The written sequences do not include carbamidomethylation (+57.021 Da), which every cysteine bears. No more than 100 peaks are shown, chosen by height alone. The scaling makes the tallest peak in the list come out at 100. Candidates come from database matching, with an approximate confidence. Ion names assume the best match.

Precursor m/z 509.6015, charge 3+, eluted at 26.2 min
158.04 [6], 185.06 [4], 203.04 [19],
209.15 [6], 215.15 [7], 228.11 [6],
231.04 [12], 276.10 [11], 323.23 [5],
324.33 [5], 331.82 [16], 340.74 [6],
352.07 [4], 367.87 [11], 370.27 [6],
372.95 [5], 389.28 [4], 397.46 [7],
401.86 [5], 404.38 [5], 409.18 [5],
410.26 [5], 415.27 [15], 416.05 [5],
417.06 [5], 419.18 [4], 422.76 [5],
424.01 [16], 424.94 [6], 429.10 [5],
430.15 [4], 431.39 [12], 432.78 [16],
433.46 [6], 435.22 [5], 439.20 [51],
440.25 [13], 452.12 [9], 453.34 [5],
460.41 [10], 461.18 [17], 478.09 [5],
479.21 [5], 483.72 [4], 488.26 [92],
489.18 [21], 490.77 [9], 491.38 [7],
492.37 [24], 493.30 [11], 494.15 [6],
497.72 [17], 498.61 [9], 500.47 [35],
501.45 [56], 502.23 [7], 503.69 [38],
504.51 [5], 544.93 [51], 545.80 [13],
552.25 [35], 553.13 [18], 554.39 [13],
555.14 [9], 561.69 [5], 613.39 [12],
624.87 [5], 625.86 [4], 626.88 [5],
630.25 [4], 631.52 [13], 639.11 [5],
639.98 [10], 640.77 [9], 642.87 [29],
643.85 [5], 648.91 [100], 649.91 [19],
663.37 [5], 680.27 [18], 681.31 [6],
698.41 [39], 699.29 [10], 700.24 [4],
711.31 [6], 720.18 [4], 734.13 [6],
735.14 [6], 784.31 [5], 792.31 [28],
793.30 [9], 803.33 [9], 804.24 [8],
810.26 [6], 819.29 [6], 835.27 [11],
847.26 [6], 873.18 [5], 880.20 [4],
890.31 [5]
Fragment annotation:
276.10: y2
552.25: y4
680.27: y5
613.39: y10++
648.91: y11++
698.41: y12++
231.04: b2
367.87: b7++
847.26: b8
488.26: b9++
415.27: b8-H2O++
203.04: a2
439.20: y3 or b4
544.93: y9++ or b10++
503.69: precursor-H2O+++
681.31: y5 isotope
Peptide: MVAHHASLQIYTR
P(correct): 99%
Modifications: none
Formula: C67H107N21O18S
Calculated monoisotopic mass: 1525.7824 Da
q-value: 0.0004
Residues whose order the peaks leave open: H4-S7, I10-Y11, T12-R13

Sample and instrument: Digestion of the proteins employed trypsin. The method of fragmentation was CID. Fragment masses are of low resolution, good to about 0.5 m/z.